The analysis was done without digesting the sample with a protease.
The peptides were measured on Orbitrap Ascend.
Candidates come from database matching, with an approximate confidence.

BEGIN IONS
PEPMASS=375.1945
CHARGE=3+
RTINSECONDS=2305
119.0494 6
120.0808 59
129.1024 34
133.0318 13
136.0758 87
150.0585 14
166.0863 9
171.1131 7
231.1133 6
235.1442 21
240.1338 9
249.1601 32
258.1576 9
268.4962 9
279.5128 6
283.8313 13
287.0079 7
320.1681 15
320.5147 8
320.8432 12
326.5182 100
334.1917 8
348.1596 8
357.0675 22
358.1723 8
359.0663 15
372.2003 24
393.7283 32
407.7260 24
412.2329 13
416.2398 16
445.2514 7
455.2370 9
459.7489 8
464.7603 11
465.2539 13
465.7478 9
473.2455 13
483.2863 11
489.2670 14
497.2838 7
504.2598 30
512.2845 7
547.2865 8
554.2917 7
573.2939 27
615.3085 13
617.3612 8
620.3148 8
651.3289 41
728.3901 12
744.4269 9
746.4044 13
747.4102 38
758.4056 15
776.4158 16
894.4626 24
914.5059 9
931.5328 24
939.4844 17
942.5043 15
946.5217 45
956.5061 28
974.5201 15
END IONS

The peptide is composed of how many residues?
The peptide has 9 residues.

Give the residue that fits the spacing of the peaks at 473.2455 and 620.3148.
The distance between the peaks is 147.0693, which fits the residue mass of phenylalanine (F), 147.0684.

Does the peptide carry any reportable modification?
The answer is no.

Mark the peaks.
  120.0808 imm F
  150.0585 y1
  258.1576 b2
  348.1596 y3
  372.2003 b3
  445.2514 a4
  455.2370 b4-H2O
  473.2455 b4
  504.2598 y4
  620.3148 b5
  651.3289 y5
  758.4056 b6-H2O
  776.4158 b6
  946.5217 a8
  956.5061 b8-H2O
  974.5201 b8

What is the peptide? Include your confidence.
RTNTFRPTM (prob. 99%)

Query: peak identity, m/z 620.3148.
m/z 620.3148 represents b5, namely the first 5 residues (RTNTF), charge 1+.